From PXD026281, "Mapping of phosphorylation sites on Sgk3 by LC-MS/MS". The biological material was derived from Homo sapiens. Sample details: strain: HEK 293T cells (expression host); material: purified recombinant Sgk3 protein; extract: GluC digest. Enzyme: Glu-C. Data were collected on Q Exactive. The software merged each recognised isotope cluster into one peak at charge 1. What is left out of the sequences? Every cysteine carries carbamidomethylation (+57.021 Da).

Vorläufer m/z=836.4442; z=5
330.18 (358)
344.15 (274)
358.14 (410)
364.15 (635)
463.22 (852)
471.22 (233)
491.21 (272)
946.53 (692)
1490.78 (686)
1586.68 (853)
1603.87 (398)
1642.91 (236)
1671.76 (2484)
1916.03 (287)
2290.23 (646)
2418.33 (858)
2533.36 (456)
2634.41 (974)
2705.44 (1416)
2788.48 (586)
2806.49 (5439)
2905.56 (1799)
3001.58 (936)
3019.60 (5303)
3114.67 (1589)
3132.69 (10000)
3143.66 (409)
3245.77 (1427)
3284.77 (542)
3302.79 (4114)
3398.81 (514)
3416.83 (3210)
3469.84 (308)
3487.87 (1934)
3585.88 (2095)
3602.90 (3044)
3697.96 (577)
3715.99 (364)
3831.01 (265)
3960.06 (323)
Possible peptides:
* VTFDIDANGILNVTATDKSTGKANKITITNDKGRLSKEE (confidence 99%)
PTMs: none; Cleavages seen: 19 of 38; Protein's organism: Homo sapiens; Order not shown by the fragments: V1-F3, S19-K25, T27-D31, K32-E39
Peak assignments: 330.18 = b3-H2O; 344.15 = internal DID; 358.14 = internal DANG; 364.15 = internal TFD; 463.22 = b4; 491.21 = internal FDID; 946.53 = y8; 1490.78 = y13; 1603.87 = y14; 2290.23 = y21; 2418.33 = y22; 2533.36 = y23; 2634.41 = y24; 2705.44 = y25; 2788.48 = y26-H2O; 2806.49 = y26; 2905.56 = y27; 3001.58 = y28-H2O; 3019.60 = y28; 3114.67 = y29-H2O; 3132.69 = y29; 3245.77 = y30; 3284.77 = y31-H2O; 3302.79 = y31; 3398.81 = y32-H2O; 3416.83 = y32; 3469.84 = y33-H2O; 3487.87 = y33; 3585.88 = y34-NH3; 3602.90 = y34; 3697.96 = y35-H2O; 3715.99 = y35; 3831.01 = y36; 3960.06 = y37-H2O